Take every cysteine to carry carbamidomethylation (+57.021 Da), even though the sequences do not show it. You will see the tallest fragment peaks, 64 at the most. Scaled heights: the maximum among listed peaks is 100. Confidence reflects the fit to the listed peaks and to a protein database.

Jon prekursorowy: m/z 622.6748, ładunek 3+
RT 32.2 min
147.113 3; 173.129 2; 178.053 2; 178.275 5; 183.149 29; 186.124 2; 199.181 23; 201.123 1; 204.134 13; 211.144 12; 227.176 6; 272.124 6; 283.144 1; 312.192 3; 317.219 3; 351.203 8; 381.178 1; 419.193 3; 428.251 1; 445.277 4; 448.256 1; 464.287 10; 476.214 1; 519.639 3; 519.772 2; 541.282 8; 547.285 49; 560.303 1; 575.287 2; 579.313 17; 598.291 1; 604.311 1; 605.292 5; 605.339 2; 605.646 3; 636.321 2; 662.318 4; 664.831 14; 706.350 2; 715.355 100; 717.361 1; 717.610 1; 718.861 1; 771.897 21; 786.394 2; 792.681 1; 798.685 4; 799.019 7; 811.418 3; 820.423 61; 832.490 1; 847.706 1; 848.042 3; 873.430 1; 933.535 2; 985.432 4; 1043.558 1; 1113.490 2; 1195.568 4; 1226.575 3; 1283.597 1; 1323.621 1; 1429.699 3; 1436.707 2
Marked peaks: y1 147.113; y2 204.134; y3 317.219; y4 445.277; y5 560.303; y7 786.394; y8 873.430; y12^2+ 636.321; y13^2+ 664.831; y14 1429.699; y14^2+ 715.355; y15^2+ 771.897; y16^2+ 820.423; y16^3+ 547.285; b2 227.176; y2-18 186.124; y4-17 428.251; y14-18^2+ 706.350; y16-18^2+ 811.418; a2 199.181; IP-28 internal 183.149; IP internal 211.144; PIT internal 312.192
Sequence: LIPITGGNARSPEDQLGK
Estimated probability: 99%
Share of listed intensity explained: 73% | Protein's organism: Homo sapiens | Neutral mass: 1865.003 Da | Residues the ladder does not order: G7-R10, P12-E13

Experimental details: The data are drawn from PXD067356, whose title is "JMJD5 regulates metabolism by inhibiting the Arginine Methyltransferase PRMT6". The study covers Homo sapiens and Mus musculus. Experimental condition: genotype: JMJD5 wild type. Proteolytic enzyme: trypsin. Fragmentation was carried out by HCD, with Orbitrap Fusion Lumos as the instrument.